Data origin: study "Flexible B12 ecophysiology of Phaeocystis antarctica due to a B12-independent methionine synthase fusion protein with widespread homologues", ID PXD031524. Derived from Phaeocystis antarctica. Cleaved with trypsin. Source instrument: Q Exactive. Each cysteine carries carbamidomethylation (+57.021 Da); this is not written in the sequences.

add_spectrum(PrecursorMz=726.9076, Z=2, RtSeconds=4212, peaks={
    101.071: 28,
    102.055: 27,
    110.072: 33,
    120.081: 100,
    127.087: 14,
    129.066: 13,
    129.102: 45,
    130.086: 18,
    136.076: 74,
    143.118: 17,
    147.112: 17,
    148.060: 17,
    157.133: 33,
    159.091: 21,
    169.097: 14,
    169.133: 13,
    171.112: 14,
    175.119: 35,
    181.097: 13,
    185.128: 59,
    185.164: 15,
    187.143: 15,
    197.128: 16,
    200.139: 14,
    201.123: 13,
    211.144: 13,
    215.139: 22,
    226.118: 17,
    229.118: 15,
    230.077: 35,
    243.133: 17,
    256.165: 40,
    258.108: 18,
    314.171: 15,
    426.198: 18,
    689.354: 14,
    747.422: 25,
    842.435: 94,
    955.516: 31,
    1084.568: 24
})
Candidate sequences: {"LAALELPQEEALR": "99%"}
Chemical formula: C64H109N17O21
Theoretical neutral mass: 1451.7984 Da
Precursor mass error: +1.6 ppm
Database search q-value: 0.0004
From protein: leucine--tRNA ligase (PANT1444_LOCUS3875, A0A7S0HDB7)
Protein positions: 354-366
Taxon: Phaeocystis antarctica
Stretches of unproven order: L1-A2, P7-L12
Peaks accounted for:
175.119: y1+
842.435: y7+
955.516: y8+
1084.568: y9+
185.128: b2+
256.165: b3+
157.133: a2+
314.171: internal-ALE
101.071: Imm-Q
102.055: Imm-E